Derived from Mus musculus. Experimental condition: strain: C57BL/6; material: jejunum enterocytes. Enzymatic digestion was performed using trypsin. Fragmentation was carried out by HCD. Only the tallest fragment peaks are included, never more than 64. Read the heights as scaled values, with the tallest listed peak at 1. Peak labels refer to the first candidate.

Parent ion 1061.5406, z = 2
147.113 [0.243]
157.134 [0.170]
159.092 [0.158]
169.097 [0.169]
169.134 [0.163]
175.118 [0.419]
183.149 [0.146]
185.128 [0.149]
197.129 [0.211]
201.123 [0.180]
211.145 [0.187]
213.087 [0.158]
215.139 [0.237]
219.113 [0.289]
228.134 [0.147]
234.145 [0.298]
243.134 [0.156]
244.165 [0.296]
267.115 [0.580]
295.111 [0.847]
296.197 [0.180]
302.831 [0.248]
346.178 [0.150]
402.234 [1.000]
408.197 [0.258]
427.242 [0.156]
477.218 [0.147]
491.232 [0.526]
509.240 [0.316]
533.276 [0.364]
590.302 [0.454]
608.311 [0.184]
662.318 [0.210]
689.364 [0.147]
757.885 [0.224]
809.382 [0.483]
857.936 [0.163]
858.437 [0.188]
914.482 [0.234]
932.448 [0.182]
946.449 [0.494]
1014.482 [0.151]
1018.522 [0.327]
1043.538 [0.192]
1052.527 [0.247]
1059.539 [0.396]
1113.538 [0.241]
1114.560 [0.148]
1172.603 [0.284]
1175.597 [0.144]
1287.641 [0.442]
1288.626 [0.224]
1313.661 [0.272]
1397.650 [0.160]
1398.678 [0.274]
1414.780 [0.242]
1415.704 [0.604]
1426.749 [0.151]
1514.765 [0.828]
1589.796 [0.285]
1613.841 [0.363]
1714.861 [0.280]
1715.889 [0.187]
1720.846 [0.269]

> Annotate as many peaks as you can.
402.23 is y4, 295.11 is b2, 1514.77 is y13, 1415.70 is y12, 267.12 is a2, 491.23 is b4-H2O, 946.45 is y8, 809.38 is y7, 590.30 is b5-H2O, 1287.64 is y11, 1059.54 is y9, 533.28 is y5, 1613.84 is y14, 509.24 is b4, 234.15 is y2, 1589.80 is b13, 1172.60 is y10, 1714.86 is y15, 1398.68 is y12-NH3, 1720.85 is b14, 408.20 is b3, 1052.53 is precursor-H2O++, 147.11 is y1, 215.14 is internal LT, 914.48 is y16++, 757.89 is y13++, 197.13 is internal LT-H2O, 662.32 is y6, 858.44 is y15++ M+1, 608.31 is b5, 932.45 is b8-H2O, 201.12 is internal TV, 169.10 is internal PA, 857.94 is y15++, 346.18 is internal MLT, 228.13 is internal VQ, 689.36 is b6-H2O

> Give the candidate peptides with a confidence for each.
YMLTVVQDILHFEMPASK
How sure: near certain, 99%
Competing matches: -

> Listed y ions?
y1, y2, y4, y5, y6, y7, y8, y9, y10, y11, y12, y13, y14, y15 and y16.

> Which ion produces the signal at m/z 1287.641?
That peak, m/z 1287.641, is y11: the last 11 residues (DILHFEMPASK), charge 1+.

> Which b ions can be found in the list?
b2, b3, b4, b5, b13 and b14.

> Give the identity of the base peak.
m/z 402.234 is identified as y4, representing the last 4 residues (PASK), charge 1+.